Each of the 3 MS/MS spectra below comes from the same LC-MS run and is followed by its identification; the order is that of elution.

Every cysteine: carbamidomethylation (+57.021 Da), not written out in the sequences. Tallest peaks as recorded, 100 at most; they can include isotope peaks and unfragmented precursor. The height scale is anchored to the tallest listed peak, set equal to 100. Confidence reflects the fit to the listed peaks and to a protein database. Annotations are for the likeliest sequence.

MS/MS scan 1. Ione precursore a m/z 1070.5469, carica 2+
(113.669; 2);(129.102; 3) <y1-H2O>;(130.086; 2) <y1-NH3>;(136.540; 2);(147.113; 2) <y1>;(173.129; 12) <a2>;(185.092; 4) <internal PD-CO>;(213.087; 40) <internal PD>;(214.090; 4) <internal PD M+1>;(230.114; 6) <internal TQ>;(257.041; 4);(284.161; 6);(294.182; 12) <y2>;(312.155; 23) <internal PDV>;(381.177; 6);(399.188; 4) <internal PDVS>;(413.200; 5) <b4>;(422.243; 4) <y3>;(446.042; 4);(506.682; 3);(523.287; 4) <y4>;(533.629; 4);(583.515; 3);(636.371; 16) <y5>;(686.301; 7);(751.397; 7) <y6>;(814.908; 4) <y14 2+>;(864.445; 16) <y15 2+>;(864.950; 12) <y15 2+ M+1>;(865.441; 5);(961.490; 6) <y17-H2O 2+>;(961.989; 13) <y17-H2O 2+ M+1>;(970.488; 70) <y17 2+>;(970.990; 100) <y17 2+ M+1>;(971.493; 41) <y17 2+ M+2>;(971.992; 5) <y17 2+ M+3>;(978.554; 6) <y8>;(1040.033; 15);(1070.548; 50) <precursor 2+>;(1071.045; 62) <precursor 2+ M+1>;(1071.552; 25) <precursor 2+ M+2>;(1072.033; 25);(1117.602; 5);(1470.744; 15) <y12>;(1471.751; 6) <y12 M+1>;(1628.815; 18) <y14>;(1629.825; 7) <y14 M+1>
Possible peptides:
* SLPDVSATDFEKVDLTQFK, 0.99

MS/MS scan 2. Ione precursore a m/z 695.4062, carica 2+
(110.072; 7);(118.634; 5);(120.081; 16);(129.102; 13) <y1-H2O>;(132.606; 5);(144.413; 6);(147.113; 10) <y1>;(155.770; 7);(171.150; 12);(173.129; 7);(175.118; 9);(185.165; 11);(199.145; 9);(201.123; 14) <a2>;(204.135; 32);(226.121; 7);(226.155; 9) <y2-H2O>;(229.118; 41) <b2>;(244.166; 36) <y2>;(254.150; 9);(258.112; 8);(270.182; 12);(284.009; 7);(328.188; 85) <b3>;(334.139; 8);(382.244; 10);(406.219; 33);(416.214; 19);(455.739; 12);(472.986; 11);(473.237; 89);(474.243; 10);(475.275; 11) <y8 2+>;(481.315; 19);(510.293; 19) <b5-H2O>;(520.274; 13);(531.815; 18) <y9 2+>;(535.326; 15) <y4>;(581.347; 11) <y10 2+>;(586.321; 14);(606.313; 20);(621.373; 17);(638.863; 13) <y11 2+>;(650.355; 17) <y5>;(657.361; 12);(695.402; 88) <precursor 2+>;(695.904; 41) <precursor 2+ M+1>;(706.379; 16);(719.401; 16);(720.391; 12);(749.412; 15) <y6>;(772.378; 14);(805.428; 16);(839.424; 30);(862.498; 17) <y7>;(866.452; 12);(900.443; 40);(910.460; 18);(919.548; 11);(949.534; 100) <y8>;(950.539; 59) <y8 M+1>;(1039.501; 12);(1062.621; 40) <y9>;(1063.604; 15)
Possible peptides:
* LDVISLVDKYPK, 0.99

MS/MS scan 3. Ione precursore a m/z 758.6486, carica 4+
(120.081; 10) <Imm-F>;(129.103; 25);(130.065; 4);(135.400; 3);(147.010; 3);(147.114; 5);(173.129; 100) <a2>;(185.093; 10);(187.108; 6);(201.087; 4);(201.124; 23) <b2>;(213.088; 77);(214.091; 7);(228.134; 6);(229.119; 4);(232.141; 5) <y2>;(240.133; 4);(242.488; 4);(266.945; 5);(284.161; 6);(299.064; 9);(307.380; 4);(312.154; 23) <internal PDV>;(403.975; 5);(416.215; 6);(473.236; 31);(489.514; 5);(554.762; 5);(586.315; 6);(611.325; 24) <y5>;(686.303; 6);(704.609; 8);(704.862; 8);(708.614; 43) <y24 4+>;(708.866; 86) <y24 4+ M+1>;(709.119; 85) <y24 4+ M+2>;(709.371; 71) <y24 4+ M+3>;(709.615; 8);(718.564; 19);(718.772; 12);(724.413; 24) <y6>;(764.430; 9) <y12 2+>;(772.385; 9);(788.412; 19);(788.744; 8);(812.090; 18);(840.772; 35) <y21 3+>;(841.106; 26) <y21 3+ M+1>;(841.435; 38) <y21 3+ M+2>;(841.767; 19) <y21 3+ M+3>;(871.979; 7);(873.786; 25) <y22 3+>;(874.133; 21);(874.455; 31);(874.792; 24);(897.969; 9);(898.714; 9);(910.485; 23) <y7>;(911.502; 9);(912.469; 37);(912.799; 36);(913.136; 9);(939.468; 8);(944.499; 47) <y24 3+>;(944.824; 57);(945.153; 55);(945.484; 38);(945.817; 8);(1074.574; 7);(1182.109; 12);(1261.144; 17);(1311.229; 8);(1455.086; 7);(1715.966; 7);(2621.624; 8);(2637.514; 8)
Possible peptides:
* SLPDVSATDFEKVDLTQFKWIHIEGR, 0.90

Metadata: Biological source: Homo sapiens. Ion dissociation was performed by HCD.